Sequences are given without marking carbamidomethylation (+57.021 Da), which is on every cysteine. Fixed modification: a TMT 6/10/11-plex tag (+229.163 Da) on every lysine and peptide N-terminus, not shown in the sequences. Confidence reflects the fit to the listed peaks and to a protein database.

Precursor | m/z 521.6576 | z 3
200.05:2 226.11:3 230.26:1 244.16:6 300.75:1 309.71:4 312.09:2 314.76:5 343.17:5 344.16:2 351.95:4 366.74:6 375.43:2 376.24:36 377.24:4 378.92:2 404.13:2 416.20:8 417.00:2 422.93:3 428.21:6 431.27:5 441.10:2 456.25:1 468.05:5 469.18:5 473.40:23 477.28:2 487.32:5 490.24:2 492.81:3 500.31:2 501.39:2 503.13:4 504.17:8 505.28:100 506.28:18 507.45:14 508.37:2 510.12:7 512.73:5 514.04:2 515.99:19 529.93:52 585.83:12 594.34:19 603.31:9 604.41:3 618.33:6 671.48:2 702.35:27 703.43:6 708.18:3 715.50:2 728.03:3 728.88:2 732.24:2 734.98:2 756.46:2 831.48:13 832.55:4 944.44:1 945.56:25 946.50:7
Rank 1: LFLVENIEK
Probability: 99%
Other candidates: n/a
Molecular formula: C68[13C]8H125N13[15N]2O19
Explained intensity: 77%
Bonds covered: 8 of 8
From protein: Phospholipase B-like (PAPYR_3662, A0ABQ8UPQ3)
Order taken from the database: none
Peak assignments: y2+ = 505.28; b7++ = 529.93; y1+ = 376.24; b4+ = 702.35; b6+ = 945.56; b6++ = 473.40; b8++ = 594.34; precursor-H2O+++ = 515.99; y2+ isotope = 506.28; b5+ = 831.48; b8-H2O++ or b8-NH3++ = 585.83; b3+ = 603.31; b5++ = 416.20; b6+ isotope = 946.50; b4+ isotope = 703.43; y3+ = 618.33; y4++ = 366.74; y5++ = 431.27; b1+ = 343.17; y2-H2O+ = 487.32; y1+ isotope = 377.24; y3++ = 309.71; b5+ isotope = 832.55; b3+ isotope = 604.41; b2+ = 490.24

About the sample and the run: Source species: Paratrimastix pyriformis. Digestion: trypsin. Instrument used: Orbitrap Fusion. Fragmentation used: CID. Low-resolution MS/MS; allow 0.5 m/z on fragment masses.